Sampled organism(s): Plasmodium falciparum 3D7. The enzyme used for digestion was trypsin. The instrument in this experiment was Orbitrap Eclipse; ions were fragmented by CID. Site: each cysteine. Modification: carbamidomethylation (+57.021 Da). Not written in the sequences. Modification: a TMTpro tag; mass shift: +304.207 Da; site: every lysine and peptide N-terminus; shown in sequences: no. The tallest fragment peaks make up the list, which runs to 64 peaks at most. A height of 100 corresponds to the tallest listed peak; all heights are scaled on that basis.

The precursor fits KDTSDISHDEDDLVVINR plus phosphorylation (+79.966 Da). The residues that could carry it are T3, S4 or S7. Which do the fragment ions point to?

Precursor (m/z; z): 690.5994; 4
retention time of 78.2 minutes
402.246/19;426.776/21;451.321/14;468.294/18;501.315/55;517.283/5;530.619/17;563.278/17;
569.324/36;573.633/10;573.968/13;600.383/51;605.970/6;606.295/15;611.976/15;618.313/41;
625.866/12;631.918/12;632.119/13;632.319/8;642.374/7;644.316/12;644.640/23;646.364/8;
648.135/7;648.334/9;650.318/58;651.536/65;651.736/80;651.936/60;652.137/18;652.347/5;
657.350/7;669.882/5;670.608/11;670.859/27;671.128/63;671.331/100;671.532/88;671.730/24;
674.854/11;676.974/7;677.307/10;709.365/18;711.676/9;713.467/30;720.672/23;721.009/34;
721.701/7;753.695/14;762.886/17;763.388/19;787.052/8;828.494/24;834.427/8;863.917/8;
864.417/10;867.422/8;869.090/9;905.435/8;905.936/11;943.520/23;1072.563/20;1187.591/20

b3^2 at 517.283 and y15^2 at 863.917 can be matched with the modification on T3, but not with it on S4. Ion(s) b5^2 at 618.313, b6^2 at 674.854 and y13^2 at 762.886: match for T3, no match for S7. The site is T3: KDT(+79.97)SDISHDEDDLVVINR.

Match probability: 98%
Peak labels:
y3 402.246
y4 501.315
y5 600.383
y6 713.467
y7 828.494
y8 943.520
y9 1072.563
y10 1187.591
y13^2 762.886
y15^2 863.917
b2^2 426.776
b3^2 517.283
b5^2 618.313
b6^2 674.854
b9^3 563.278
b10^3 606.295
b11^3 644.640
b13^3 720.672
b14^3 753.695
y16-H3PO4^2 905.435
b3-H3PO4^2 468.294
b5-H3PO4^2 569.324
b6-H3PO4^2 625.866
b7-H2O^2 709.365
b13^3 isotope 721.009
y13^2 isotope 763.388
y15^2 isotope 864.417
y16-H3PO4^2 isotope 905.936